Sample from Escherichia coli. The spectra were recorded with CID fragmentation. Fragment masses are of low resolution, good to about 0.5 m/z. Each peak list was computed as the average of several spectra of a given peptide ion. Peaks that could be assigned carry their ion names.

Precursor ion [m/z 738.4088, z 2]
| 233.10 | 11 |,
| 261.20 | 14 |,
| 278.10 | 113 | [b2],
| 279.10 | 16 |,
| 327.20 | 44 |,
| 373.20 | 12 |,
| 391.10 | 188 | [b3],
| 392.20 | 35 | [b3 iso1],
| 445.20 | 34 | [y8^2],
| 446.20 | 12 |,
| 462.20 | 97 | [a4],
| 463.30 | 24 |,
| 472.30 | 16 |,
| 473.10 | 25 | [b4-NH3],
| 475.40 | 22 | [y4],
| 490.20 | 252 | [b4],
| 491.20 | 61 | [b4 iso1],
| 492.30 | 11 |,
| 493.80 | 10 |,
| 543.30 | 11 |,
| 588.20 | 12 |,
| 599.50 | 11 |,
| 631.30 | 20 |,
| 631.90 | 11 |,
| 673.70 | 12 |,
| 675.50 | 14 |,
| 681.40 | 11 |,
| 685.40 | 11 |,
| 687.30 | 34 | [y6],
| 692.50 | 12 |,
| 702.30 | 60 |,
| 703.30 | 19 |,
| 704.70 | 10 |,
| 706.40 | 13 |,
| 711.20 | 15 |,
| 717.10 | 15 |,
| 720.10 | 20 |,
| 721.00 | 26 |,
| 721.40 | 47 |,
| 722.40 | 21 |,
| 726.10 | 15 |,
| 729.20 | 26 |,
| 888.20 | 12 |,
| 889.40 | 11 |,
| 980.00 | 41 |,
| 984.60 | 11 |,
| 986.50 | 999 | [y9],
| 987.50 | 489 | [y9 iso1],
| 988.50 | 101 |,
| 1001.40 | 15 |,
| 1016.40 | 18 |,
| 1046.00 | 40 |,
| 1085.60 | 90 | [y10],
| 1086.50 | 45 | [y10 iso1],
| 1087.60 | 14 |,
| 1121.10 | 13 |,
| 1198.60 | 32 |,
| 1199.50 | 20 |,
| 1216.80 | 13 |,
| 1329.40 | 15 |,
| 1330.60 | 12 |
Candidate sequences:
1. YNLVPSDVISQIK [98%]
Mods: none | Molecular formula: C67H110N16O21 | Calculated mass: 1474.8031 Da | Matched intensity: 72% | Cleavages seen: 6 of 12 | Protein's organism: Escherichia coli | Residues the ladder does not order: Y1-N2, S6-D7, V8-I9, S10-K13